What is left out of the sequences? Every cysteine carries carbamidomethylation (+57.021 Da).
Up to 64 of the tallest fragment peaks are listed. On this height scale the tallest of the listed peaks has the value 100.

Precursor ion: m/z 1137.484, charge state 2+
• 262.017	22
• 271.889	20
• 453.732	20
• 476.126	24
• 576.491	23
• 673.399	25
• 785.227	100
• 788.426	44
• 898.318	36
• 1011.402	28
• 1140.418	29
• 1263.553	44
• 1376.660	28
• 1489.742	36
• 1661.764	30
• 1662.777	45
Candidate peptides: {"(+26)-ECCHGDLLECADDRADLAK": "40%"}
Observed mass: 2272.953 Da
Fragment ions:
* 476.13 = b3
* 673.40 = y6
* 785.23 = b6
* 788.43 = y7
* 898.32 = b7
* 1011.40 = b8
* 1263.55 = y11
* 1376.66 = y12
* 1489.74 = y13
* 1661.76 = y15
* 1662.78 = y15 isotope

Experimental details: The sample under study is from Mus musculus. Whole brain lysate pretreated with GDP or GTPγS; anti-Gαo or control IgG crosslinked-bead IP; short SDS-PAGE gel plug, in-gel trypsin digestion; nanoACQUITY UPLC C18, Q Exactive Plus DDA HCD. Sample conditions: material: whole brain lysate immunoprecipitate; treatment: anti-Gαo IP, GTPγS; dose: 100 µM nucleotide; extract: gel plug in-gel tryptic digest. Protease used: trypsin. Instrument used: Q Exactive Plus. Fragmentation used: HCD.